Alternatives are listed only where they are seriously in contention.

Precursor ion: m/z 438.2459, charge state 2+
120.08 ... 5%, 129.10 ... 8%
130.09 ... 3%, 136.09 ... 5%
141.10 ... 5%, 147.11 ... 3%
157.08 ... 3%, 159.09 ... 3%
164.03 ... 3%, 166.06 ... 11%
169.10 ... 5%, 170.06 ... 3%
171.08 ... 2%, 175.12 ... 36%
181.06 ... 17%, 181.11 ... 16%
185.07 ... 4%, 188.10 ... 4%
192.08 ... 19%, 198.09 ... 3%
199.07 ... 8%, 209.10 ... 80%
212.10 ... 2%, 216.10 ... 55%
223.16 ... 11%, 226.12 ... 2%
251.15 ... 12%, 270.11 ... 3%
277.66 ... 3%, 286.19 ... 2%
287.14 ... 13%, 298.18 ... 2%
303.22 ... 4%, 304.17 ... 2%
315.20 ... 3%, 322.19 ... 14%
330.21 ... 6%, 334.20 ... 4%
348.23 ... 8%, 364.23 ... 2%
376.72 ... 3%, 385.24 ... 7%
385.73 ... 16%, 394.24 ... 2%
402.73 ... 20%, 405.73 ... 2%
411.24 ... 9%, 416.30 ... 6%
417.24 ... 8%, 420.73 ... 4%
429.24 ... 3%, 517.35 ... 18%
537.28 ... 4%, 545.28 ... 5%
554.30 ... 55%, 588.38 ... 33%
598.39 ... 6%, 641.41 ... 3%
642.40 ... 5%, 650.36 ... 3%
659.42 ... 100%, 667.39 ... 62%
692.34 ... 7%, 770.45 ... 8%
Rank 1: AHIHLER [probable]
Precursor mass error: -0.1 ppm | Intensity explained: 44% | Cleavages seen: 5 of 6 | Organism: Dicentrarchus labrax | Observed mass: 874.477 Da | Residues the ladder does not order: L5-E6
Peaks accounted for: 175.12 is y1, 181.11 is a2, 209.10 is b2, 223.16 is internal-HI-CO, 251.15 is internal-HI, 277.66 is y4++, 287.14 is y2-NH3, 322.19 is b3, 334.20 is y5++, 364.23 is internal-IHL, 402.73 is y6++, 417.24 is y3, 429.24 is precursor-H2O++, 537.28 is y4-NH3, 554.30 is y4, 650.36 is y5-NH3, 667.39 is y5

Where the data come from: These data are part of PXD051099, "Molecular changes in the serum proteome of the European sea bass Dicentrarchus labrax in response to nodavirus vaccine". The sample was obtained from Dicentrarchus labrax. Sample details: material: blood serum. The protease here was trypsin. MS used: Orbitrap Exploris 480.